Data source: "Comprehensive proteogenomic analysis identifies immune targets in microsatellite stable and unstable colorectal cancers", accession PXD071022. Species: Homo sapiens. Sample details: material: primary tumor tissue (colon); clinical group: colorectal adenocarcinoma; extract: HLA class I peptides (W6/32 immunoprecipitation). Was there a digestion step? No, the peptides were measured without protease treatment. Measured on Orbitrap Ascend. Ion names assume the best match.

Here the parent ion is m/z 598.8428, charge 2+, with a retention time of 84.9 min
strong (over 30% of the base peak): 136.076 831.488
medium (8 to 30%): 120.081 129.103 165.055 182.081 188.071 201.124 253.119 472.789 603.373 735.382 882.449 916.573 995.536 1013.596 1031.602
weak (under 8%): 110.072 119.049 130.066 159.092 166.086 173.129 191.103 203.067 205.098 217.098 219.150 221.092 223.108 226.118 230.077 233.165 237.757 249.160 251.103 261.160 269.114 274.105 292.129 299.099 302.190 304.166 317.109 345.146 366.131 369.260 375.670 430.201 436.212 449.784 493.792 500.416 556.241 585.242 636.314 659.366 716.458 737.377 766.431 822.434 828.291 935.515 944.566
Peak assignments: 166.09 = y1 +F; 253.12 = y2 +S; 369.26 = b3 +LVR; 603.37 = b5 +PH; 302.19 = b5++; 716.46 = b6 +I; 831.49 = b7 +D; 944.57 = b8 +I; 472.79 = b8++; 1031.60 = b9 +S; 1013.60 = b9-H2O; 916.57 = a8; 110.07 = imm(H); 120.08 = imm(F)
Proposed peptide: LVRPHIDISF [firm]
Modified residues: none
Formula: C56H89N15O14
Calculated monoisotopic mass: 1195.6713 Da
Mass error: -0.2 ppm
Backbone bonds with an ion: 6 of 9
Protein: Guanylate cyclase soluble subunit beta-1 (GUCY1B1, Q02153)
Protein positions: 256-265
Taxon: Homo sapiens
Precursor neutral mass: 1195.671 Da
Residues whose order the peaks leave open: L1-R3, P4-H5